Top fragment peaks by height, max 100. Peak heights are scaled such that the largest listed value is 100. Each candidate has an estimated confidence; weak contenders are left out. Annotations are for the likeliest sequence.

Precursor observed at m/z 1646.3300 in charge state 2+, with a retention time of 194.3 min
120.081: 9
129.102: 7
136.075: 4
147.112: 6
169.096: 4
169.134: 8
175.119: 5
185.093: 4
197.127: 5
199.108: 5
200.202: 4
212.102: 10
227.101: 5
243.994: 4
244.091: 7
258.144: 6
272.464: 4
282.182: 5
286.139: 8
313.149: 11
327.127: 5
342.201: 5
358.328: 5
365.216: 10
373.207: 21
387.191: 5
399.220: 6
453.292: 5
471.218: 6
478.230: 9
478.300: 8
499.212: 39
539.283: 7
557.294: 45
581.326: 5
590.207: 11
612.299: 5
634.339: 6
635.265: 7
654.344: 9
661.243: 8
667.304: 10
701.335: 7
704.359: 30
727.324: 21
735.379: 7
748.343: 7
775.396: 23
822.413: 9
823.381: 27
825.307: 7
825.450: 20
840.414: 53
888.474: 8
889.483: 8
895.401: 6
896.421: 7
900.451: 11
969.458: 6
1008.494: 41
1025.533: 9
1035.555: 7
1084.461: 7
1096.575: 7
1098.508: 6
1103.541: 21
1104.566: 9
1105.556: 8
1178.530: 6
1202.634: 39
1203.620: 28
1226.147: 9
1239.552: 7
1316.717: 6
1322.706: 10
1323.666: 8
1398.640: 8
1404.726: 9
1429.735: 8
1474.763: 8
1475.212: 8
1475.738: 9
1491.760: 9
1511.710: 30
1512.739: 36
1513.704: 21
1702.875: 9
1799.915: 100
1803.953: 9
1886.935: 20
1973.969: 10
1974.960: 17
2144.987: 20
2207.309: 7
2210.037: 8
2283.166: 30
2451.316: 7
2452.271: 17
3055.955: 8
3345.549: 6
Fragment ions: {"147.11": "y1", "373.21": "y3", "557.29": "y5", "704.36": "y6", "775.40": "y7", "888.47": "y8", "1035.56": "y9", "1322.71": "y12", "1702.88": "y16", "1799.92": "y17", "900.45": "y17^2+", "1886.94": "y18", "1973.97": "y19", "2283.17": "y22", "2451.32": "y24", "1226.15": "y24^2+", "342.20": "b3", "654.34": "b6", "840.41": "b8", "1008.49": "b10", "1105.56": "b11", "1404.73": "b14", "1491.76": "b15", "129.10": "y1-H2O", "258.14": "y2-H2O", "539.28": "y5-H2O", "822.41": "b8-H2O", "823.38": "b8-NH3", "1474.76": "b15-NH3", "169.10": "internal PA", "169.13": "internal PV-CO", "185.09": "internal SP", "197.13": "internal PV", "199.11": "internal EP-CO", "212.10": "internal PN", "227.10": "internal EP", "286.14": "internal ADV", "313.15": "internal PNT", "327.13": "internal DPN", "365.22": "internal PAPV", "478.23": "internal PPPAD", "478.30": "internal PAPVL", "499.21": "internal PNTGE", "581.33": "internal PVLSSP", "120.08": "immonium F", "889.48": "y8 13C", "1974.96": "y19 13C"}
Interpretation: ILDPNTGEPAPVLSSPPPADVSTFLAFPSPEK isolated at M+1
P(correct): 0.90
Molecular formula: C151H232N34O48 | Calculated mass: 3289.6758 Da | Explained intensity: 57% | Protein's organism: Homo sapiens | Observed mass: 3290.645 Da (M+1 peak)

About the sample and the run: The biological source of the sample is Homo sapiens. Conditions of this sample: run type: fraction series; strain: HEK293; material: cells; dose: 250 µg peptide; fraction: 01. The proteins underwent trypsin digestion. Which fragmentation method? HCD.